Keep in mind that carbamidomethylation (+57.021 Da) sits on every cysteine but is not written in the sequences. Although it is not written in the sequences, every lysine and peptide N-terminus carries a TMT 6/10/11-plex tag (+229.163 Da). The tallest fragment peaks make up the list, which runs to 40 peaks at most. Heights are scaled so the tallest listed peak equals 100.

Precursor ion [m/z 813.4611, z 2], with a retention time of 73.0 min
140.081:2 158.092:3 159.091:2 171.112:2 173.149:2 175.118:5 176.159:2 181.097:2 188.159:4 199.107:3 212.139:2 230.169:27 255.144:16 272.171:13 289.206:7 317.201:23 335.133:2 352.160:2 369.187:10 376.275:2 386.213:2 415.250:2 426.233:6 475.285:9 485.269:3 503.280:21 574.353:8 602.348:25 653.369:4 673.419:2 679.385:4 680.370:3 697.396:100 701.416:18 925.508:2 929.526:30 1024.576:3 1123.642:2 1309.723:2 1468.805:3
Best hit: SWVVIDPTINPR
Probability: 0.99
Also possible: none
Modified residues: only the fixed ones
Chemical formula: C72[13C]4H121N18[15N]O20
Calculated monoisotopic mass: 1624.9140 Da
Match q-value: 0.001
Source protein: Acetyl-CoA carboxylase 1 (Acaca, Q5SWU9)
Residues: 2091-2102
Specificity: one end was not made by the enzyme
Residues the ladder does not order: I5-D6, P7-I9
Labelled peaks:
140.081 2 none
158.092 3 y1-NH3
159.091 2 Imm-W
171.112 2 internal PT-CO
173.149 2 none
175.118 5 y1
176.159 2 none
181.097 2 internal PT-H2O
188.159 4 none
199.107 3 internal PT
212.139 2 none
230.169 27 whole tag
255.144 16 y2-NH3
272.171 13 y2
289.206 7 a1
317.201 23 b1
335.133 2 none
352.160 2 none
369.187 10 y3-NH3
376.275 2 none
386.213 2 y3
415.250 2 none
426.233 6 internal PTIN
475.285 9 a2
485.269 3 b2-H2O
503.280 21 b2
574.353 8 a3
602.348 25 b3
653.369 4 none
673.419 2 a4
679.385 4 y6-H2O
680.370 3 y6-NH3
697.396 100 y6
701.416 18 b4
925.508 2 y8
929.526 30 b6
1024.576 3 y9
1123.642 2 y10
1309.723 2 y11
1468.805 3 none

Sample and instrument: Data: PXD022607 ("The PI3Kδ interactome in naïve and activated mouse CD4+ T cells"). Species of origin: Mus musculus. Experimental condition: material: CD4+ T cell blasts; extract: streptavidin affinity purification; mixed: p110δ-AviTag vs control pull-down, unstimulated vs TCR-stimulated. The peptides come from proteins digested with trypsin. Spectra were acquired by HCD fragmentation; the instrument was Q Exactive Plus.